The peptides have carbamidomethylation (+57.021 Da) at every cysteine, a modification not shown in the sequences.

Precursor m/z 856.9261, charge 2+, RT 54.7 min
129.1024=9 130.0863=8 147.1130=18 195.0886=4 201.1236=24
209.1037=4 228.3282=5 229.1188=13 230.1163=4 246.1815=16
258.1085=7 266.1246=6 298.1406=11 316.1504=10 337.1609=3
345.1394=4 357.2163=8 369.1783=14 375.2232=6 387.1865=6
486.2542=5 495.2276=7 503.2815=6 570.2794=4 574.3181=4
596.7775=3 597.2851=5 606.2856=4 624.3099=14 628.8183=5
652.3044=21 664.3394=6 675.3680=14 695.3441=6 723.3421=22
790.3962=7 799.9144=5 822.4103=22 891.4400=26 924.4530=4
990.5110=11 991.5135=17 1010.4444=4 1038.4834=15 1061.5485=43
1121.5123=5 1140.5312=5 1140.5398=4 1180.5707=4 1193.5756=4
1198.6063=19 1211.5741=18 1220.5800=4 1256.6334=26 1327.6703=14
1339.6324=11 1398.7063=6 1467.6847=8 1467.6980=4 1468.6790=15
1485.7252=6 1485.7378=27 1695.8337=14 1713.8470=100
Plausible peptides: {"DISAAGHAVTDTAQEVK": "confident, 99%"}
PTMs: none
Molecular formula: C71H117N21O28
Monoisotopic mass: 1711.8377 Da
Mass error: -0.0 ppm
Bond coverage: 14 of 16
Protein: Entericidin B membrane lipoprotein (NCTC10529_02022, A0AAX2J687)
Order taken from the database: D1-I2, A5-G6
Assigned peaks: y1-H2O at 129.1024, y1-NH3 at 130.0863, y1 at 147.1130, internal GH at 195.0886, a2 at 201.1236, internal HA at 209.1037, b2 at 229.1188, y2 at 246.1815, internal QE at 258.1085, internal AGH at 266.1246, b3-H2O at 298.1406, b3 at 316.1504, internal AAGH at 337.1609, y3-H2O at 357.2163, b4-H2O at 369.1783, y3 at 375.2232, b4 at 387.1865, y4-NH3 at 486.2542, y4 at 503.2815, y5 at 574.3181, b13-H2O^2 at 596.7775, a7 at 624.3099, b7 at 652.3044, y6 at 675.3680, a8 at 695.3441, b8 at 723.3421, y7 at 790.3962, b9 at 822.4103, y8 at 891.4400, y9 at 990.5110, b11 at 1038.4834, y10 at 1061.5485, b12-H2O at 1121.5123, y11 at 1198.6063, b15 at 1467.6847, y15-NH3 at 1467.6980

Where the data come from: The sample material stems from Kingella kingae PYKK081. Pili sheared from plate-grown bacteria, ultracentrifuged and ammonium sulfate precipitated; PreOmics iST in-solution LysC/trypsin digestion; nano UPLC on Orbitrap Exploris 480, data-dependent acquisition; MaxQuant search. Experimental condition: strain: KK03; genotype: wild type; material: purified type IV pili; medium: chocolate agar. Protease: trypsin. The experiment used Orbitrap Exploris 480 as its mass spectrometer.